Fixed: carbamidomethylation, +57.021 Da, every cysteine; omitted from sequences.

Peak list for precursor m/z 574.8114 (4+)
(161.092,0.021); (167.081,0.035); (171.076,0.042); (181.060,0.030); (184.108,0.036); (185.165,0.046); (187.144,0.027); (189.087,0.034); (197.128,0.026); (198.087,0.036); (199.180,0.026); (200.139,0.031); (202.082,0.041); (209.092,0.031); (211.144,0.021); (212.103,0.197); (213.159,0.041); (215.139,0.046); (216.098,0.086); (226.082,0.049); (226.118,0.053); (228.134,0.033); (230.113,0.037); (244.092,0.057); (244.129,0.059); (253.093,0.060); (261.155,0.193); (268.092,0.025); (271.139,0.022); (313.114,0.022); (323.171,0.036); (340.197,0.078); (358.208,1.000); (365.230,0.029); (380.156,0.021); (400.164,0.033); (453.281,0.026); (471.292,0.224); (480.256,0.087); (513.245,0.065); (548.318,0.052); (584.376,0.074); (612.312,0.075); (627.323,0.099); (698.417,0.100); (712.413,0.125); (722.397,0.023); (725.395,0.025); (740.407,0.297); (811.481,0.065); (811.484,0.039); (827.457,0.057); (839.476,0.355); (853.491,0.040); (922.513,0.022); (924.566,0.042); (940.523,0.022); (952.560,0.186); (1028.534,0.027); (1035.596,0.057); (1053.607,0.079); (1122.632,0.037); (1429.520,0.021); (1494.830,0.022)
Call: KVHDFLVLTSQSNENLLPNK - 0.99
Molecular formula: C102H166N28O32
Calculated monoisotopic mass: 2295.2223 Da
Cleavages seen: 14 of 19
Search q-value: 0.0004
Organism: Plasmodium falciparum
Precursor neutral mass: 2295.216 Da
Fragment matches:
161.092,internal TS-CO
171.076,internal TS-H2O
184.108,internal PN-CO
185.165,internal LV-CO
187.144,internal LT-CO
189.087,internal TS
197.128,internal LT-H2O
198.087,internal SQ-H2O
200.139,internal NL-CO
202.082,internal SN
211.144,b(2)-NH3
212.103,internal PN
213.159,internal LV
215.139,internal LT
216.098,internal SQ
226.082,internal NE-H2O
228.134,internal NL
244.092,internal NE
244.129,y(2)-NH3
253.093,internal HD
261.155,y(2)
340.197,y(3)-H2O
358.208,y(3)
365.230,b(3)
400.164,internal HDF
453.281,y(4)-H2O
471.292,y(4)
480.256,b(4)
513.245,internal HDFL
584.376,y(5)
627.323,b(5)
698.417,y(6)
712.413,a(6)
722.397,b(6)-H2O
740.407,b(6)
811.481,a(7)
827.457,y(7)
839.476,b(7)
924.566,a(8)
952.560,b(8)
1028.534,y(9)
1035.596,b(9)-H2O
1053.607,b(9)
1122.632,b(10)-H2O

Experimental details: The sample originates from Plasmodium falciparum 3D7. Sample details: strain: 3D7; genotype: PfMed31 HA-tagged; treatment: bait: PfMed31-HA. The proteins had been digested by trypsin. MS used: Q Exactive.